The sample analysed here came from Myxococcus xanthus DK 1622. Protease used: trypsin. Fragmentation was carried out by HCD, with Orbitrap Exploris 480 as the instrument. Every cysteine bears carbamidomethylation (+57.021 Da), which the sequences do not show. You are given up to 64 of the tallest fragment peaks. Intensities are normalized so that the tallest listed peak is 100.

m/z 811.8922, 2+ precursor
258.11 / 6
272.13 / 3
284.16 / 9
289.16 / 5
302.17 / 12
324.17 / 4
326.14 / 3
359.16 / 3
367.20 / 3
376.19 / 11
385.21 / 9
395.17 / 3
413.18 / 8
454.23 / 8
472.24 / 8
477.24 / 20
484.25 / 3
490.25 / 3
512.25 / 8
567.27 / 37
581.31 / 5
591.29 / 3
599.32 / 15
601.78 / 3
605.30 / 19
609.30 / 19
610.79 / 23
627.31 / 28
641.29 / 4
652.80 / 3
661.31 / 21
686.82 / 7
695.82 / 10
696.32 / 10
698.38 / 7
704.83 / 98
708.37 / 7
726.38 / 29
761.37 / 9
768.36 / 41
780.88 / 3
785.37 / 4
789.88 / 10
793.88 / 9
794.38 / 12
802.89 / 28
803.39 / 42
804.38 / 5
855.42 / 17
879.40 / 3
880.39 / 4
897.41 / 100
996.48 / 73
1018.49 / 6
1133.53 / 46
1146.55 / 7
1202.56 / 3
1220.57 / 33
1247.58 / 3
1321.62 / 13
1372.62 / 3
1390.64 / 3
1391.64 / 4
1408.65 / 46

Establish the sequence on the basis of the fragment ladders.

The precursor has m/z 811.8922 and charge 2+, which gives a neutral mass of 1621.770 Da.

y ions read from the C-terminal end; the starting point is water plus a proton (19.018):
y2 289.16: +270.14 = a gap that could be N + R
y3 376.19: +87.03 = S
y4 477.24: +101.05 = T
y5 605.30: +128.06 = Q
y6 768.36: +163.06 = Y
y7 897.41: +129.05 = E
y8 996.48: +99.07 = V
y9 1133.53: +137.05 = H
y10 1220.57: +87.04 = S
y11 1321.62: +101.05 = T
y12 1408.65: +87.03 = S
Spacing between the final y ion and MH+: 214.13 = a gap that could be L/I + T

b series, read from the N-terminus, starting from a proton (1.007):
b? 302.17: +301.16 = a gap, not read here
b? 490.25: +188.08 = a gap that could be G + M, or S + T
b? 627.31: +137.06 = H
b? 726.38: +99.07 = V
b? 855.42: +129.04 = E
b? 1018.49: +163.07 = Y
b? 1146.55: +128.06 = Q
b? 1247.58: +101.03 = T
From the last b ion up to MH+ less water: 357.19 = a gap, not read here

From these steps alone: [214.13]STSHVEYQTS[270.14].

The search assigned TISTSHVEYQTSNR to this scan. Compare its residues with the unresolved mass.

214.13 = TI (calculated 214.132)
270.14 = NR (calculated 270.144)
Peptide mass: 1621.770 Da (calculated).

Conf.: 99%
Identified fragments: 272.13: y2-NH3, 284.16: b3-H2O, 289.16: y2, 302.17: b3, 324.17: internal SHV, 326.14: internal TSH, 376.19: y3, 385.21: b4-H2O, 413.18: internal STSH, 472.24: b5-H2O, 477.24: y4, 490.25: b5, 567.27: y9++, 599.32: a6, 601.78: y10-H2O++, 605.30: y5, 609.30: b6-H2O, 610.79: y10++, 627.31: b6, 652.80: y11-NH3++, 661.31: y11++, 695.82: y12-H2O++, 696.32: y12-NH3++, 698.38: a7, 704.83: y12++, 708.37: b7-H2O, 726.38: b7, 761.37: y13++, 768.36: y6, 802.89: precursor-H2O++, 803.39: precursor-NH3++, 855.42: b8, 879.40: y7-H2O, 880.39: y7-NH3, 897.41: y7, 996.48: y8, 1018.49: b9, 1133.53: y9, 1146.55: b10, 1202.56: y10-H2O, 1220.57: y10, 1247.58: b11, 1321.62: y11, 1390.64: y12-H2O, 1391.64: y12-H2O isotope, 1408.65: y12